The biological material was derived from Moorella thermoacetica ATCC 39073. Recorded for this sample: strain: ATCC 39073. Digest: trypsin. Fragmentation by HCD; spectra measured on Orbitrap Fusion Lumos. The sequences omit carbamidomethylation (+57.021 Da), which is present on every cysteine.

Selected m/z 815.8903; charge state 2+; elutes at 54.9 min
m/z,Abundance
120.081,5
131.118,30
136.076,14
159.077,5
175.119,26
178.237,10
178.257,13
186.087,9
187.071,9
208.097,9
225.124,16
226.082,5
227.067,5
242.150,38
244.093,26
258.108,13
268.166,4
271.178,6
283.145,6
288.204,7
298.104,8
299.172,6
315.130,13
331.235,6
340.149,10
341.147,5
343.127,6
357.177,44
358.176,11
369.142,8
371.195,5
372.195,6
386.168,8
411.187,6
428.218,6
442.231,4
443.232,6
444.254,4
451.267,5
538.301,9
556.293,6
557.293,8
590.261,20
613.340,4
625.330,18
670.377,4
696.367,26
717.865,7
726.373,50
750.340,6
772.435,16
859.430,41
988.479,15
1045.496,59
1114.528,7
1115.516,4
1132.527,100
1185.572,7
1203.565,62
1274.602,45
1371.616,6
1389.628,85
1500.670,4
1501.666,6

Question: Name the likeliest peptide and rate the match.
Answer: LQDAASGEYASSYLR
Match confidence: near certain, 99%
Close rivals: none

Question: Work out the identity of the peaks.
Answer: 1132.527 y_10 | 1389.628 y_13 | 1203.565 y_11 | 1045.496 y_9 | 1274.602 y_12 | 357.177 b_3 | 859.430 y_7 | 242.150 b_2 | 696.367 y_6 | 244.093 int. QD | 175.119 y_1 | 625.330 y_5 | 225.124 b_2-NH3 | 988.479 y_8 | 136.076 Imm-Y | 315.130 int. QDA | 258.108 int. DAA | 340.149 b_3-NH3 | 538.301 y_4 | 187.071 int. DA | 386.168 int. QDAA | 288.204 y_2 | 1501.666 y_14-NH3 isotope | 750.340 y_14-H2O^2+ | 1371.616 y_13-H2O | 428.218 b_4 | 411.187 b_4-NH3 | 271.178 y_2-NH3 | 159.077 int. AS | 451.267 y_3 | 1500.670 y_14-NH3

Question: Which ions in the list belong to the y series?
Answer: y1, y2, y3, y4, y5, y6, y7, y8, y9, y10, y11, y12 and y13.

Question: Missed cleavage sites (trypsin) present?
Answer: It has none.

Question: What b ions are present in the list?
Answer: b2, b3 and b4.